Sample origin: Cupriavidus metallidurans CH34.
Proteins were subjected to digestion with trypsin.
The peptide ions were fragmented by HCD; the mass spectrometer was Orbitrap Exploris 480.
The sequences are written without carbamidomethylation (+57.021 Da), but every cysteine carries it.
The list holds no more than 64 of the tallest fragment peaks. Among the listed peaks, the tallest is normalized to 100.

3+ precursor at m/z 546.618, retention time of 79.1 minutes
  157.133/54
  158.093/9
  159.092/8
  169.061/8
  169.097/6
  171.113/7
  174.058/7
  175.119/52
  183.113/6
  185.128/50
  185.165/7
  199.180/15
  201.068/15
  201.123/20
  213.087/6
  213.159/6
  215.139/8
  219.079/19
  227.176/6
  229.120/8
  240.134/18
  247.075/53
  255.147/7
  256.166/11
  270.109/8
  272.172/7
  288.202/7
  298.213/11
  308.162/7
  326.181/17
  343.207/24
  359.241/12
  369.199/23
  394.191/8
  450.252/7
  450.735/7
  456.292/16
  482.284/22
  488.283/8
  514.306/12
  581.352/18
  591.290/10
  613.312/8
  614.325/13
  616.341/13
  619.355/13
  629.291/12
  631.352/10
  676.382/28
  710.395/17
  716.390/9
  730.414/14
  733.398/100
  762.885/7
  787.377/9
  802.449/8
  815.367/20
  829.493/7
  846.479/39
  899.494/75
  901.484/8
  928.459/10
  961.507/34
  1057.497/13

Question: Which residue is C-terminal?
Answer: R (arginine).

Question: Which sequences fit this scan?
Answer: LEDRDWIEVIGHR, probability 0.99

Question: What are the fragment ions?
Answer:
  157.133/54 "unknown"
  158.093/9 "y1-17"
  159.092/8 "immonium W"
  169.061/8 "unknown"
  169.097/6 "unknown"
  171.113/7 "unknown"
  174.058/7 "unknown"
  175.119/52 "y1"
  183.113/6 "unknown"
  185.128/50 "unknown"
  185.165/7 "unknown"
  199.180/15 "unknown"
  201.068/15 "unknown"
  201.123/20 "unknown"
  213.087/6 "unknown"
  213.159/6 "unknown"
  215.139/8 "a2"
  219.079/19 "unknown"
  227.176/6 "unknown"
  229.120/8 "unknown"
  240.134/18 "unknown"
  247.075/53 "unknown"
  255.147/7 "unknown"
  256.166/11 "unknown"
  270.109/8 "unknown"
  272.172/7 "unknown"
  288.202/7 "unknown"
  298.213/11 "unknown"
  308.162/7 "unknown"
  326.181/17 "unknown"
  343.207/24 "unknown"
  359.241/12 "unknown"
  369.199/23 "y3"
  394.191/8 "unknown"
  450.252/7 "unknown"
  450.735/7 "unknown"
  456.292/16 "unknown"
  482.284/22 "y4"
  488.283/8 "unknown"
  514.306/12 "unknown"
  581.352/18 "y5"
  591.290/10 "unknown"
  613.312/8 "unknown"
  614.325/13 "unknown"
  616.341/13 "unknown"
  619.355/13 "unknown"
  629.291/12 "b5"
  631.352/10 "unknown"
  676.382/28 "unknown"
  710.395/17 "y6"
  716.390/9 "unknown"
  730.414/14 "unknown"
  733.398/100 "unknown"
  762.885/7 "y12(2+)"
  787.377/9 "a6"
  802.449/8 "unknown"
  815.367/20 "b6"
  829.493/7 "unknown"
  846.479/39 "unknown"
  899.494/75 "unknown"
  901.484/8 "unknown"
  928.459/10 "b7"
  961.507/34 "unknown"
  1057.497/13 "b8"
Likely co-fragmented peptide: MDLGGYLPAR/2 at m/z 546.78, with b2 247.075, y3 343.207, y4 456.292, y5 619.355, y6 676.382, y7 733.398, y8 846.479, y9 961.507